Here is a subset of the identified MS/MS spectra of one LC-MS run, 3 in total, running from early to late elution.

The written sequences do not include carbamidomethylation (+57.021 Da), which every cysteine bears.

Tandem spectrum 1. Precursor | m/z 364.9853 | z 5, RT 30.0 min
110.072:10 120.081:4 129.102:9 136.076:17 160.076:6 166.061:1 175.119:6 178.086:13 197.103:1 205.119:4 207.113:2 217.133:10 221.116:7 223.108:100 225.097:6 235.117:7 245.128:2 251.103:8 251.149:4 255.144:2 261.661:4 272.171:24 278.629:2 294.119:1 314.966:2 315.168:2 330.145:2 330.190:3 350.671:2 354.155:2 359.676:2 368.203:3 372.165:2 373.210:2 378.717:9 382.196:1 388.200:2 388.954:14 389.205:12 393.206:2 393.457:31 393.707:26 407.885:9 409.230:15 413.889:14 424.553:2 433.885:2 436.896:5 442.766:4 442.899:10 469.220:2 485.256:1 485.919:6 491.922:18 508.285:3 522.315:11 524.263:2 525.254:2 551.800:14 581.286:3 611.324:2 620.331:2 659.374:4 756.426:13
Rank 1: SYPFSHSMKPHLHPR (0.99)
Peaks accounted for: y1 (175.119) | y2 (272.171) | y3 (409.230) | y3^2 (205.119) | y4 (522.315) | y4^2 (261.661) | y5 (659.374) | y5^2 (330.190) | y6 (756.426) | y6^2 (378.717) | y7^2 (442.766) | y8^2 (508.285) | y9^2 (551.800) | y9^3 (368.203) | y10^2 (620.331) | y10^3 (413.889) | y11^3 (442.899) | y12^3 (491.922) | y13^5 (314.966) | b2 (251.103) | y2-NH3 (255.144) | y10-H2O^2 (611.324) | b3-H2O (330.145) | a2 (223.108) | int SH-CO (197.103) | int PF-CO (217.133) | int SH (225.097) | int PH (235.117) | int PF (245.128) | int HL (251.149) | int FSH-H2O (354.155) | int FSH (372.165) | int PFSH (469.220) | imm(H) (110.072) | imm(F) (120.081) | imm(Y) (136.076) | y13^5 M+1 (315.168)

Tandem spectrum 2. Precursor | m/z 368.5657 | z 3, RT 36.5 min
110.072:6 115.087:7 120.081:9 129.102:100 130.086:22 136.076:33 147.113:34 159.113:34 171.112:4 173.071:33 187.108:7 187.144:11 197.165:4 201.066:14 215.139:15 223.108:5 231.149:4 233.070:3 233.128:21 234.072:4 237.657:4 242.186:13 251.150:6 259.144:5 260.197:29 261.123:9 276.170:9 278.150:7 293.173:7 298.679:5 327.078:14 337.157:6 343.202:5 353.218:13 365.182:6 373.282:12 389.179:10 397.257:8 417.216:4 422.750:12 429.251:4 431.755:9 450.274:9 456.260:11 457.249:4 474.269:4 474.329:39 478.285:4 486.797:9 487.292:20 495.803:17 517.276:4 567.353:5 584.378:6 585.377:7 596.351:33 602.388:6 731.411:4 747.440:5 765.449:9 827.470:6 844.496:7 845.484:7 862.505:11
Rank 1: IKPYQTLIK (0.99)
Peaks accounted for: y1 (147.113) | y2 (260.197) | y3 (373.282) | y3^2 (187.144) | y4 (474.329) | y5 (602.388) | y6 (765.449) | y7 (862.505) | y7^2 (431.755) | y8^2 (495.803) | b2 (242.186) | b6 (731.411) | b7 (844.496) | b7^2 (422.750) | y1-H2O (129.102) | y1-NH3 (130.086) | y5-H2O (584.378) | y6-H2O (747.440) | y7-NH3 (845.484) | y8-H2O^2 (486.797) | y8-NH3^2 (487.292) | b7-NH3 (827.470) | int TL (215.139) | int PY-CO (233.128) | int PY (261.123) | int PYQ (389.179) | int KPYQ (517.276) | imm(Y) (136.076)

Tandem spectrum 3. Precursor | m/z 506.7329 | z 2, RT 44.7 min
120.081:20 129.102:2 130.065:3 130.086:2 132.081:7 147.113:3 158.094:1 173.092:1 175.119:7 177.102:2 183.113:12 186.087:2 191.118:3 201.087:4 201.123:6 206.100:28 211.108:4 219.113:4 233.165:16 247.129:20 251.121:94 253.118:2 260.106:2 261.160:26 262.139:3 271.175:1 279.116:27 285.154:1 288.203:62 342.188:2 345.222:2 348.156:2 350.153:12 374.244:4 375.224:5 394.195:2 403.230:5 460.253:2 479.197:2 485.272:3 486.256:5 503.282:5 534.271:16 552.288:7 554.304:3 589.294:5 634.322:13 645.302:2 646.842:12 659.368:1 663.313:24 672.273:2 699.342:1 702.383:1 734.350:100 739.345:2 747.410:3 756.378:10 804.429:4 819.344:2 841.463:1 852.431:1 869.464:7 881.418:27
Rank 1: MFAEMDLR (0.99)
Peaks accounted for: y1 (175.119) | y2 (288.203) | y3 (403.230) | y4 (534.271) | y5 (663.313) | y6 (734.350) | y7 (881.418) | b2 (279.116) | b3 (350.153) | b4 (479.197) | y1-NH3 (158.094) | y2-NH3 (271.175) | y5-H2O (645.302) | a2 (251.121) | int AE-CO (173.092) | int FA-CO (191.118) | int AE (201.087) | int FA (219.113) | int FAE (348.156) | imm(F) (120.081)

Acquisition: The biological material was derived from Homo sapiens. Fragmented by HCD.